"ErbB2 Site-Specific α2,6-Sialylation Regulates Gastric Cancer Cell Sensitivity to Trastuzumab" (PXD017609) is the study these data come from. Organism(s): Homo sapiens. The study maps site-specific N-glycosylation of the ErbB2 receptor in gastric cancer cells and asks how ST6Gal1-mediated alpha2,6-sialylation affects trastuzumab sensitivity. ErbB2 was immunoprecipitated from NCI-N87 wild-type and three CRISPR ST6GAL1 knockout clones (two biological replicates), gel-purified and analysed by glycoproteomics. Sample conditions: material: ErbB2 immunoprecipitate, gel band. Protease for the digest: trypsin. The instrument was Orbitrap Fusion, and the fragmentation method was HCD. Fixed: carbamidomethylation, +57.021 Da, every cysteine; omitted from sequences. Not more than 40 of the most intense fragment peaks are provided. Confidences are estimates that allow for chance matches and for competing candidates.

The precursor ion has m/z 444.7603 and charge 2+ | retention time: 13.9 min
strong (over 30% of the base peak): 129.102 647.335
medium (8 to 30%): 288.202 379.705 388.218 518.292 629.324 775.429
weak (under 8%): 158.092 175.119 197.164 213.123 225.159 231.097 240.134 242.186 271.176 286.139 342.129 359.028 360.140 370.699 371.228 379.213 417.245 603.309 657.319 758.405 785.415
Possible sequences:
1. LKETELR (almost certain, 99%)
Modified residues: none | Chemical formula: C38H69N11O13 | Intensity explained: 75% | Cleavages seen: 6 of 6 | Source protein: Receptor tyrosine-protein kinase erbB-2 (ERBB2, P04626) | Protein positions: 715-721
Fragment annotation:
* 158.09 = y1-NH3
* 175.12 = y1
* 225.16 = b2-NH3
* 231.10 = int ET
* 242.19 = b2
* 271.18 = y2-NH3
* 288.20 = y2
* 342.13 = int ETE-H2O
* 360.14 = int ETE
* 371.23 = b3
* 379.21 = y6-H2O++
* 379.71 = y6-NH3++
* 388.22 = y6++
* 417.25 = y3
* 518.29 = y4
* 629.32 = y5-H2O
* 647.34 = y5
* 758.41 = y6-NH3
* 775.43 = y6